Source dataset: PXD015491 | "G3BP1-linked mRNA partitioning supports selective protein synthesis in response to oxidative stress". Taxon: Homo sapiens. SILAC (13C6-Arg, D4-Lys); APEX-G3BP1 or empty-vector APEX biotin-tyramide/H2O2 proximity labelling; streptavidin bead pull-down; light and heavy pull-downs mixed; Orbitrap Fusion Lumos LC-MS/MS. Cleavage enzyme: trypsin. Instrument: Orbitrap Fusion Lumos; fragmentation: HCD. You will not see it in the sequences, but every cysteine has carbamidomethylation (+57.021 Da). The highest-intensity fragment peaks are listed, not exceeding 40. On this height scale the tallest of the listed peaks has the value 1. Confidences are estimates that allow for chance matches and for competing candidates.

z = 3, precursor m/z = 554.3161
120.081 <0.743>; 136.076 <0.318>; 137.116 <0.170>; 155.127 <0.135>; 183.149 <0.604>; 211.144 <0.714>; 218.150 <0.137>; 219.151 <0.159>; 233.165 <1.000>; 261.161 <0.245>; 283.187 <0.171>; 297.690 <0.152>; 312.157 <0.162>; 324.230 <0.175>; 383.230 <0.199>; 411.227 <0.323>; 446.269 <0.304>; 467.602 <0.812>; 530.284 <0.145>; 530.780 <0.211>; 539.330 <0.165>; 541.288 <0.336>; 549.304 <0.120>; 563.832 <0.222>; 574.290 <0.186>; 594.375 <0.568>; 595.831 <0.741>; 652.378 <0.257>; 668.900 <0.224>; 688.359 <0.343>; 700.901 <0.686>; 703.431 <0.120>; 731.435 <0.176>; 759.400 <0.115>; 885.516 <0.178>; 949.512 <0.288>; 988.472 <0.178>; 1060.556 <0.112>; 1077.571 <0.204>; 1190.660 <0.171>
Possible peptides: {"LFPLIQAM(+15.99)HPTLAGK(+8.01)": "confident"}
Molecular formula: C71[13C]6H125N17[15N]2O19S; Monoisotopic mass: 1659.9262 Da; Precursor error: +0.2 ppm; Intensity explained: 76%; Bonds covered: 9 of 14; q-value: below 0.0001
What each peak is:
120.081: Imm-F
137.116: y1-H2O
155.127: y1
183.149: PL-CO internal
211.144: PL internal
233.165: a2
261.161: b2
283.187: y3
297.690: y6^2
324.230: PLI internal
383.230: PTLA internal
467.602: y13^3
530.284: y10-H2O^2
530.780: y10-NH3^2
563.832: y11-CH4SO^2
594.375: y6
595.831: y11^2
652.378: y12^2
668.900: y13-CH4SO^2
700.901: y13^2
731.435: y7
885.516: y9-CH4SO
949.512: y9
1060.556: y10-NH3
1077.571: y10
1190.660: y11